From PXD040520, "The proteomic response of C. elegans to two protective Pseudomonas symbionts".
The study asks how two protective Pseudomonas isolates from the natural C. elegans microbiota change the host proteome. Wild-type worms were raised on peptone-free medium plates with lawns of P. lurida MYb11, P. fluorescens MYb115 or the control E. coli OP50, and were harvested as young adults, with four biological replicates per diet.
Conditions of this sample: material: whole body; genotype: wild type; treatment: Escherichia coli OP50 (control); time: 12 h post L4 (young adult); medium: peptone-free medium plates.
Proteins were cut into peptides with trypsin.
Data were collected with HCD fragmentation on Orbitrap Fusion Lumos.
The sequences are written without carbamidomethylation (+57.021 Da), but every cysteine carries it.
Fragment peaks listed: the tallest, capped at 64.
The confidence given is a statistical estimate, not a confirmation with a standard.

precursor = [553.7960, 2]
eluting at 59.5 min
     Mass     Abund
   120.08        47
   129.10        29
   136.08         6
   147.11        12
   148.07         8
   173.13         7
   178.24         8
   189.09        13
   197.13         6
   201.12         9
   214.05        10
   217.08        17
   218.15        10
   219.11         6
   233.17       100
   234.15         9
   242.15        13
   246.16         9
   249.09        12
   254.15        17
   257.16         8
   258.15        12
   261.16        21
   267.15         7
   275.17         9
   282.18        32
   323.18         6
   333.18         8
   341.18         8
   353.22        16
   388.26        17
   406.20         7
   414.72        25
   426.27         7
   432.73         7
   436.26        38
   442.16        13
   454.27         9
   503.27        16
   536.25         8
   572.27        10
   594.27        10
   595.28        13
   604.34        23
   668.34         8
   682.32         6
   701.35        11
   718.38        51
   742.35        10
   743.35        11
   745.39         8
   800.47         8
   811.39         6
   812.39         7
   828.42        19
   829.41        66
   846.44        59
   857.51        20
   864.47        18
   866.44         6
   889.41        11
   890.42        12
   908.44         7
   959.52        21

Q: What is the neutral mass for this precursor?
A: (m/z − 1.00728) × 2 = 1105.577 Da.

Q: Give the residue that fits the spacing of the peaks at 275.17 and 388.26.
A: The gap comes to 113.09. The residue that fits is leucine or isoleucine (L/I), residue mass 113.08.

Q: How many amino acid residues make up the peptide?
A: Length: 9 residues.

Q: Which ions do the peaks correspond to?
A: 147.11 is y1 +K | 275.17 is y2 +Q | 388.26 is y3 +L | 604.34 is y5 +TD | 718.38 is y6 +N | 846.44 is y7 +Q | 959.52 is y8 +L | 261.16 is b2 +FL | 129.10 is y1-H2O | 257.16 is y2-H2O | 258.15 is y2-NH3 | 701.35 is y6-NH3 | 828.42 is y7-H2O | 829.41 is y7-NH3 | 414.72 is y7-H2O++ | 233.17 is a2 | 189.09 is internal TD-CO | 217.08 is internal TD | 242.15 is internal LQ | 120.08 is immonium F

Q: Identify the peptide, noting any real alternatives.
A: FLQNTDLQK (prob. 99%)

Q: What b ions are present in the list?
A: b2.

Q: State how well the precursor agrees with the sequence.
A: m/z (calc) = 553.7957; error = +0.6 ppm.

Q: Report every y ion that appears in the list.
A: y1, y2, y3, y5, y6, y7 and y8.